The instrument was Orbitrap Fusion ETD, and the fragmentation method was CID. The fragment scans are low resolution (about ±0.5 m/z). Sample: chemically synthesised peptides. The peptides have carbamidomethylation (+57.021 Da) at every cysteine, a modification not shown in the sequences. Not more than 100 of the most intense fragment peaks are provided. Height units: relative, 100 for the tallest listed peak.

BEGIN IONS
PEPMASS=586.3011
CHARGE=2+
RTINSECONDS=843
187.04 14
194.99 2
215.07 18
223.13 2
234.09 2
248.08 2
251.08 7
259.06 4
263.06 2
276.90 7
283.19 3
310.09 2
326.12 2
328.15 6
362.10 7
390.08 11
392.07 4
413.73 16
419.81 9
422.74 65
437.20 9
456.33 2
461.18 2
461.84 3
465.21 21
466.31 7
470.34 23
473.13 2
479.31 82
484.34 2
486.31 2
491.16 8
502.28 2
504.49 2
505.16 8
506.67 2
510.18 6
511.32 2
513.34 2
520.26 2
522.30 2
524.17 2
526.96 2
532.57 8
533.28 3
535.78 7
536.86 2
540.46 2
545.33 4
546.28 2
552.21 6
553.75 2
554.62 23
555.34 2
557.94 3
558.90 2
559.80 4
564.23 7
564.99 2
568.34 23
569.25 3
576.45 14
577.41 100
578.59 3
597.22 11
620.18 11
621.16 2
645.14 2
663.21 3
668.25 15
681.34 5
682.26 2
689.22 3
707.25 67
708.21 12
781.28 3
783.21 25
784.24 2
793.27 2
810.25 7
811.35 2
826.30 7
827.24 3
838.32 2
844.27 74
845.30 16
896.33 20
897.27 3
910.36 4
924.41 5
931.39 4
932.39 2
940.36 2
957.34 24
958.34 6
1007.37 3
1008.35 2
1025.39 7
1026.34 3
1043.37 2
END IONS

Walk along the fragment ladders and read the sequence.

For the precursor at m/z 586.3011 in charge state 2+, the neutral mass is 1170.588 Da.

y series, read from the C-terminus, beginning at water plus a proton (19.018):
y2 248.08: +229.06 = maybe D + N, or K/Q + T; order not shown
y3 362.10: +114.02 = N
y4 491.16: +129.06 = E
y5 620.18: +129.02 = E
y6 707.25: +87.07 = S
y7 844.27: +137.02 = H
y8 957.34: +113.07 = L/I
Gap between the last y ion and the whole peptide (MH+): 214.25 = maybe D + V, or L/I + T; order not shown

b ladder (N-terminus first), start = proton (1.007):
b2 215.07: +214.06 = maybe D + V, or L/I + T; order not shown
b3 328.15: +113.08 = L/I
b4 465.21: +137.06 = H
b5 552.21: +87.00 = S
b6 681.34: +129.13 = E
b7 810.25: +128.91 = E
b8 924.41: +114.16 = N
b9 1025.39: +100.98 = T
The whole peptide (MH+ - H2O) lies 128.19 above the last b ion, matching K/Q

Result: <214.06>LHSEENT(K/Q), incomplete where a mass is shown. Leu and Ile weigh the same, so both are written L.

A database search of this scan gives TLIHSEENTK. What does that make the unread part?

214.06: TL, 214.132 by calculation
The whole peptide comes to 1170.588 Da, against 1170.588 measured.

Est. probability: 0.99
Peak annotations: 187.04 a2, 215.07 b2, 248.08 y2, 328.15 b3, 362.10 y3, 413.73 y7-H2O++, 422.74 y7++, 437.20 a4, 465.21 b4, 466.31 b4 isotope, 470.34 y8-H2O++, 473.13 y4-H2O, 479.31 y8++, 491.16 y4, 552.21 b5, 577.41 p-H2O++, 620.18 y5, 621.16 y5 isotope, 663.21 b6-H2O, 681.34 b6, 682.26 b6 isotope, 689.22 y6-H2O, 707.25 y6, 708.21 y6 isotope, 810.25 b7, 811.35 b7 isotope, 826.30 y7-H2O, 844.27 y7, 845.30 y7 isotope, 896.33 a8, 924.41 b8, 957.34 y8, 958.34 y8 isotope, 1007.37 b9-H2O, 1025.39 b9, 1026.34 b9 isotope